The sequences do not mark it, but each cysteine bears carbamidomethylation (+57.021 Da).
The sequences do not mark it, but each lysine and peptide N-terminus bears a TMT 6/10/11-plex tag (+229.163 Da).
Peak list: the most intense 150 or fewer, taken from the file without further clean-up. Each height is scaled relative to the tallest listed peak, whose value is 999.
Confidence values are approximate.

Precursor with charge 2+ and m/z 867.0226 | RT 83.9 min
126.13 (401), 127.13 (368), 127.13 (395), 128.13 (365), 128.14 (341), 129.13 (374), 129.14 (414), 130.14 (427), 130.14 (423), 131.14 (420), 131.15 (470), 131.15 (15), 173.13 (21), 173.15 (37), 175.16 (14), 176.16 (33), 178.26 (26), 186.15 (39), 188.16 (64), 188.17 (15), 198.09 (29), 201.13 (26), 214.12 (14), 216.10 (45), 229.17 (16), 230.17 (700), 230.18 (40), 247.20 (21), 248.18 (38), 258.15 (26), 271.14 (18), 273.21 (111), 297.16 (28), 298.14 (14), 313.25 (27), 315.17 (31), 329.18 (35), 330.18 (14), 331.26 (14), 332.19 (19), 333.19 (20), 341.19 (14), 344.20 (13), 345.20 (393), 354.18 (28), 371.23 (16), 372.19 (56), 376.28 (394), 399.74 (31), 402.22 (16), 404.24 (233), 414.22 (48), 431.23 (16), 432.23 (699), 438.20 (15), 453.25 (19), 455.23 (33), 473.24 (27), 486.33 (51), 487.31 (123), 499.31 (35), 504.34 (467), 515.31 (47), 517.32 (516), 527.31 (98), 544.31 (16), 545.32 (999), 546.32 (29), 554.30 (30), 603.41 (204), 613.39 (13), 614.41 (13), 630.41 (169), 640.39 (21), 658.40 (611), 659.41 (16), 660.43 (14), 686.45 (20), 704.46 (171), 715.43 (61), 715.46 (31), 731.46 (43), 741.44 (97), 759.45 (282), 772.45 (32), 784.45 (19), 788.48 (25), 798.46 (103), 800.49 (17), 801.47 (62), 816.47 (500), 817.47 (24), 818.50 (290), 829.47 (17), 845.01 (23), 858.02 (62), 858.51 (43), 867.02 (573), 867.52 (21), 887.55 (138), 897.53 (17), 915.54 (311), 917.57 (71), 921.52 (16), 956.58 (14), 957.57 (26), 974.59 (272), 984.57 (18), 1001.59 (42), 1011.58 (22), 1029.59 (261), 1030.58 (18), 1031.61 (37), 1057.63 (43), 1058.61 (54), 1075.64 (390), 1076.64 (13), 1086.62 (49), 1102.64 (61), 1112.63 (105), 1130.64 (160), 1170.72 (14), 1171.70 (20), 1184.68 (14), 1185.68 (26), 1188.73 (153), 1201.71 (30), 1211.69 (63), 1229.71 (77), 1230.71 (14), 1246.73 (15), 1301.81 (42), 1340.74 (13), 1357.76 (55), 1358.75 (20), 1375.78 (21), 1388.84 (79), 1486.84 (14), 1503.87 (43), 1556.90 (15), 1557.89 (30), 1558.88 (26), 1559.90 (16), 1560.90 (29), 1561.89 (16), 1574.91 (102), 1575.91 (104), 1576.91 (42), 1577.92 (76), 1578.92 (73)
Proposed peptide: DSLITGVNTVQK [secure, 99%]
Theoretical neutral mass: 1732.0136 Da; Mass error: +9.8 ppm; Explained intensity: 89%; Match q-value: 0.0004; Precursor neutral mass: 1732.031 Da; Residues the ladder does not order: none
Fragment assignments: 545.32 b3, 230.17 cleaved tag, 432.23 b2, 658.40 b4, 867.02 prec(2+), 517.32 a3, 816.47 b6, 131.15 tag reporter, 504.34 y2, 130.14 tag reporter, 130.14 tag reporter, 131.14 tag reporter, 129.14 tag reporter, 126.13 tag reporter, 127.13 tag reporter, 376.28 y1, 345.20 b1, 1075.64 y8, 129.13 tag reporter, 127.13 tag reporter, 128.13 tag reporter, 128.14 tag reporter, 915.54 b7, 818.50 y5, 759.45 b5, 974.59 y7, 1029.59 b8, 404.24 a2, 603.41 y3, 704.46 y4, 630.41 a4, 1130.64 b9, 1188.73 y9, 887.55 a7, 487.31 y2-NH3, 1112.63 b9-H2O, 798.46 b6-H2O, 527.31 b3-H2O, 741.44 b5-H2O, 1388.84 y11, 1229.71 b10, 917.57 y6, 1211.69 b10-H2O, 801.47 y5-NH3, 858.02 prec-H2O(2+), 1102.64 a9, 372.19 internal TGVN, 1357.76 b11, 1058.61 y8-NH3, 486.33 y2-H2O, 414.22 b2-H2O, 216.10 internal NT, 731.46 a5, 1057.63 y8-H2O, 1301.81 y10, 1001.59 a8, 329.18 internal TVQ, 315.17 internal VNT, 1201.71 a10, 546.32 b3+i, 198.09 internal NT-H2O, 297.16 internal VNT-H2O, 957.57 y7-NH3, 258.15 internal TGV, 201.13 internal SL, 788.48 a6, 817.47 b6+i, 1011.58 b8-H2O, 640.39 b4-H2O, 173.13 internal SL-CO, 867.52 prec(2+)+i, 686.45 y4-H2O, 1171.70 y9-NH3, 271.14 internal GVN, 1030.58 b8+i, 800.49 y5-H2O, 897.53 b7-H2O, 659.41 b4+i, 131.15 tag reporter, 1170.72 y9-H2O, 956.58 y7-H2O, 1230.71 b10+i, 214.12 internal VN, 1076.64 y8+i, 1340.74 b11-NH3

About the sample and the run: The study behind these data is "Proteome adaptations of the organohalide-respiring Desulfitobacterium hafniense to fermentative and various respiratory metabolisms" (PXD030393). The material is from Desulfitobacterium hafniense DCB-2. Sample details: strain: DCB-2; material: cells; extract: OFF-Gel peptide fraction; fraction: 06. Digestion of the proteins employed trypsin. Recorded with HCD fragmentation (instrument: Orbitrap Fusion Lumos).